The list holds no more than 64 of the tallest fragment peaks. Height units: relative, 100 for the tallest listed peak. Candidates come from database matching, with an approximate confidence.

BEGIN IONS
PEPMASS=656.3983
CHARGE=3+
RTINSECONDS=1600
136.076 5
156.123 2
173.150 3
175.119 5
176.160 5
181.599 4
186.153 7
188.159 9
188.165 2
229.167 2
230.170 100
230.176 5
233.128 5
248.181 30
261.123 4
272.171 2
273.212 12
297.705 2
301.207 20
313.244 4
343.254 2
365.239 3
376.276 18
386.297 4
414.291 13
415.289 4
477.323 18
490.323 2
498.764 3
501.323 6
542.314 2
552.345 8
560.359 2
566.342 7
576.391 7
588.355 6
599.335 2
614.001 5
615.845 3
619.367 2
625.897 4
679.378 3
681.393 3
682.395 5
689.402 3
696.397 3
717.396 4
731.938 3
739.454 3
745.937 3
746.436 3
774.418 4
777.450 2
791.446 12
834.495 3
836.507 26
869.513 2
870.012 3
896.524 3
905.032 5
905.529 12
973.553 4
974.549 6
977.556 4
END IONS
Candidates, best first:
#1 [TMT6plex]-ALSSEGK[TMT6plex]PYVTK[TMT6plex]	0.99
Modifications: a TMT 6/10/11-plex tag on the N-terminus, a TMT 6/10/11-plex tag on K7 and a TMT 6/10/11-plex tag on K12 | Monoisotopic mass: 1966.1708 Da | Matched intensity: 58% | Backbone bonds with an ion: 11 of 11
Marked peaks: 136.076 -> immonium Y, 230.170 -> whole tag, 273.212 -> a1, 301.207 -> b1, 376.276 -> y1, 386.297 -> a2, 414.291 -> b2, 477.323 -> y2, 501.323 -> b3, 560.359 -> a4, 566.342 -> b7^2+, 576.391 -> y3, 588.355 -> b4, 625.897 -> y7^2+, 689.402 -> a5, 696.397 -> b9^2+, 717.396 -> b5, 739.454 -> y4, 745.937 -> b10^2+, 746.436 -> b10^2+ isotope, 774.418 -> b6, 777.450 -> y10^2+, 836.507 -> y5

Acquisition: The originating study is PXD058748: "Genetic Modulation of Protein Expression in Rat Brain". Origin (species): Rattus norvegicus. Experimental condition: material: whole brain. Proteolysis: trypsin. These are HCD spectra acquired on Orbitrap Fusion.